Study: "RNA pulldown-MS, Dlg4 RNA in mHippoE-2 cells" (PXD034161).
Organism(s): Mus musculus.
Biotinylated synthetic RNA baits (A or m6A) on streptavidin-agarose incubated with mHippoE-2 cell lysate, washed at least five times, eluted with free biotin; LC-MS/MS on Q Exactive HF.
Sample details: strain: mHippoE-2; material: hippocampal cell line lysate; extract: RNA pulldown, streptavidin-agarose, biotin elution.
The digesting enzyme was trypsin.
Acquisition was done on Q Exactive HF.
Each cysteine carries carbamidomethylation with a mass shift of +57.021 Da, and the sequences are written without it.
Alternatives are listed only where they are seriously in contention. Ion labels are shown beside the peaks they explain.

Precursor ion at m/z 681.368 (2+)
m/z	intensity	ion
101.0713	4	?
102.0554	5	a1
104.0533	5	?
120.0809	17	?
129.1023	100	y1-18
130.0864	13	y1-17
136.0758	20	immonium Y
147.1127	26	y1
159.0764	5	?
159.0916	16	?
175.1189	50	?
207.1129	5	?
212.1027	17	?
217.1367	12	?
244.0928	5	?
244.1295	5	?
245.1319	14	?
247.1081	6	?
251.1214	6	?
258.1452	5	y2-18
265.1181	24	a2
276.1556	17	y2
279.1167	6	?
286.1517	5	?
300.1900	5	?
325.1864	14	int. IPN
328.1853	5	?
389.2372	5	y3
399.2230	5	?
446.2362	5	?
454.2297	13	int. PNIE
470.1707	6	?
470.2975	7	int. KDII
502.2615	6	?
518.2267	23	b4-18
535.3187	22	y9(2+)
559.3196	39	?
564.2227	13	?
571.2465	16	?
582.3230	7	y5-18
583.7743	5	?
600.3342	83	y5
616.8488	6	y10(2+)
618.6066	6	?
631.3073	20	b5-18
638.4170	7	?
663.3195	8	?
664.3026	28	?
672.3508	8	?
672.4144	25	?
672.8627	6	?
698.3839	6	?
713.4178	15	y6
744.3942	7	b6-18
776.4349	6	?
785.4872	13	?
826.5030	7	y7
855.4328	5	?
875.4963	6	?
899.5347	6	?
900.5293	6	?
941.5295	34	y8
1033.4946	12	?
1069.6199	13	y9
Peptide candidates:
- EYKDIIPNIEK 99%
Chemical formula: C62H100N14O20; Cleavages seen: 9 of 10; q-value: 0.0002; Organism: Mus musculus; Precursor neutral mass: 1360.721 Da